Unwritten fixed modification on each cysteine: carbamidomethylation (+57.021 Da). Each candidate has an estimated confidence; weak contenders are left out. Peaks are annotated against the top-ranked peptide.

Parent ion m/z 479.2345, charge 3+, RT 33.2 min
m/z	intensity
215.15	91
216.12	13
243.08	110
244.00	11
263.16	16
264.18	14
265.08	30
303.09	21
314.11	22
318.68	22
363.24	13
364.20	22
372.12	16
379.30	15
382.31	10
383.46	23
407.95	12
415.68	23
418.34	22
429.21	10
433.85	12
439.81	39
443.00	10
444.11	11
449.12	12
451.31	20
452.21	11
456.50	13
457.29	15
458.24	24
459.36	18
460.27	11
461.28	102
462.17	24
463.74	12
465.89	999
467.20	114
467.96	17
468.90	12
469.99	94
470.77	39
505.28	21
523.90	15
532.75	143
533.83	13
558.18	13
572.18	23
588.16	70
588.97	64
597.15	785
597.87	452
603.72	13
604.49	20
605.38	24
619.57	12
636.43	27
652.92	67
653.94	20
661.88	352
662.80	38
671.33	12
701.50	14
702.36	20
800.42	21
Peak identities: 418.34 -> y3; 505.28 -> y4; 636.43 -> y5; 318.68 -> y5 2+; 383.46 -> y6 2+; 439.81 -> y7 2+; 532.75 -> y8 2+; 597.15 -> y9 2+; 661.88 -> y10 2+; 243.08 -> b2; 800.42 -> b6; 465.89 -> b7 2+; 215.15 -> a2
Best hit: LEEWIEMSN(deam)RK [secure, 98%]
Modified residues: deamidation on N9
Monoisotopic mass: 1434.6813 Da
Protein match: General stress protein 13 (yugI, P80870)
Residues: 115-125
Organism: Bacillus subtilis
Neutral mass: 1434.682 Da
Order taken from the database: N9-K11

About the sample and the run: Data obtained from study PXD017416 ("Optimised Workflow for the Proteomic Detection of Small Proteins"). Sample organism: Bacillus subtilis subsp. subtilis str. 168. Sample details: strain: 168 trp+; material: cells (intracellular proteins); extract: Lys-C digest; method: LTQ Orbitrap Elite, CID. Frag. method: CID. Fragments were measured at unit resolution, so match them within 0.5 m/z.